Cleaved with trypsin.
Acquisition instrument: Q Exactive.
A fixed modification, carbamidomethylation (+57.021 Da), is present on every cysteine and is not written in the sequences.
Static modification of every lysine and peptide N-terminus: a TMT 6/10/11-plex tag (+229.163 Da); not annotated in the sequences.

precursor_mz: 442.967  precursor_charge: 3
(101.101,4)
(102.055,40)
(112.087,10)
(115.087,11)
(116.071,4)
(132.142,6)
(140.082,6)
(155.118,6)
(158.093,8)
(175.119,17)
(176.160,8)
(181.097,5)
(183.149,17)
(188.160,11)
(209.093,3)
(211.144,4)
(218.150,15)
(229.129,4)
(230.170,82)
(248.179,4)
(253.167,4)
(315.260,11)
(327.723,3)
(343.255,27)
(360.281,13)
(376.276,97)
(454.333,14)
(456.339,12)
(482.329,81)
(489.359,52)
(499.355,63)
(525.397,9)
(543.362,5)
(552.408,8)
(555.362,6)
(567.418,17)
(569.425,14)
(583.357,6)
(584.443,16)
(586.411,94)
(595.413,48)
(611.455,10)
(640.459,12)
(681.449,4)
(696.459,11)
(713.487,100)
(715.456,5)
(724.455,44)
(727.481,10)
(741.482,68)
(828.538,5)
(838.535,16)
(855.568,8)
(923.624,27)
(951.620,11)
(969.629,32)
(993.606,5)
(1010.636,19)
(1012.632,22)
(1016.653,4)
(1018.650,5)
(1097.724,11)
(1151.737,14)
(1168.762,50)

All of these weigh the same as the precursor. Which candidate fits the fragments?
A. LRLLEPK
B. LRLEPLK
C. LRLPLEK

The answer is B, LRLEPLK. Matches (b and y ions) = 6 for A, 10 for B and 7 for C.

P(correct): 99%
Annotated peaks: imm(E) 102.055, imm(R-NH3) 112.087, internal PL-CO 183.149, internal PL 211.144, tag ion 230.170, a1 315.260, b1 343.255, y1 376.276, b2-NH3 482.329, y2 489.359, b2 499.355, a3 584.443, y3 586.411, b3-NH3 595.413, a4 713.487, y4 715.456, b4-NH3 724.455, b4 741.482, y5 828.538, b5 838.535, a6 923.624, b6 951.620